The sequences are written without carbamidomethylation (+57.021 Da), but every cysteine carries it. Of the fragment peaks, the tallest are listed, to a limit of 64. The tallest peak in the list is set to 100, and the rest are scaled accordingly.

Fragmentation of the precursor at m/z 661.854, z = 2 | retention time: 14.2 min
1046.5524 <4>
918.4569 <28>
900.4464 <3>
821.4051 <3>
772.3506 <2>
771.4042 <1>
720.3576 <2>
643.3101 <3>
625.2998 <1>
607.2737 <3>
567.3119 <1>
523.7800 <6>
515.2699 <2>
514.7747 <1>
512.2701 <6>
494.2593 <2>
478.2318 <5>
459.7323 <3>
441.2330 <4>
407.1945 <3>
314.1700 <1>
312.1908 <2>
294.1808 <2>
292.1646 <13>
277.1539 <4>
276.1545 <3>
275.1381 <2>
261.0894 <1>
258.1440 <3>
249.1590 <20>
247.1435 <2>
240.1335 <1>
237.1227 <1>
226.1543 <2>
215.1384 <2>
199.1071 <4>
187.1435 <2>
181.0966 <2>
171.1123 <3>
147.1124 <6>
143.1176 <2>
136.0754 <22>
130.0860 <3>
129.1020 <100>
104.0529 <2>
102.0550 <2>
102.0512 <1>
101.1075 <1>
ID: IYKPTIEAMEK
Confidence: very strong
Runners-up: none
PTMs: none
Theoretical neutral mass: 1321.6952 Da
Explained intensity: 95%
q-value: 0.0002
Taxon: Acetivibrio thermocellus
Neutral mass: 1321.693 Da
Residues whose order the peaks leave open: I1-Y2
Fragment assignments:
- Imm-K, 101.11
- Imm-E, 102.06
- Imm-M, 104.05
- y(1)-18, 129.10
- y(1)-17, 130.09
- Imm-Y, 136.08
- y(1), 147.11
- internal PT-28, 171.11
- internal PT-18, 181.10
- internal TI-28, 187.14
- internal PT, 199.11
- internal TI, 215.14
- internal KP, 226.15
- a(2), 249.16
- y(2)-18, 258.14
- internal ME, 261.09
- y(2), 276.15
- b(2), 277.15
- internal YK, 292.16
- internal PTI-18, 294.18
- internal PTI, 312.19
- internal IEA, 314.17
- y(3), 407.19
- internal PTIE, 441.23
- y(8)^2+, 459.73
- y(4), 478.23
- internal PTIEA, 512.27
- y(9)-18^2+, 514.77
- b(9)-18^2+, 515.27
- y(9)^2+, 523.78
- y(5), 607.27
- internal PTIEAM, 643.31
- y(6), 720.36
- y(7), 821.41
- y(8)-18, 900.45
- y(8), 918.46
- y(9), 1046.55

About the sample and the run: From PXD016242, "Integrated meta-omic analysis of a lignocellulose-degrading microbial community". Sample details: organism: SEM1b microbial consortium (Ruminiclostridium thermocellum, Coprothermobacter proteolyticus, Methanothermobacter thermautotrophicus and others); material: cells from culture; medium: spruce cellulose medium; time: 18 h. Protease for the digest: trypsin. The mass spectrometer used was Q Exactive, with HCD as the fragmentation method.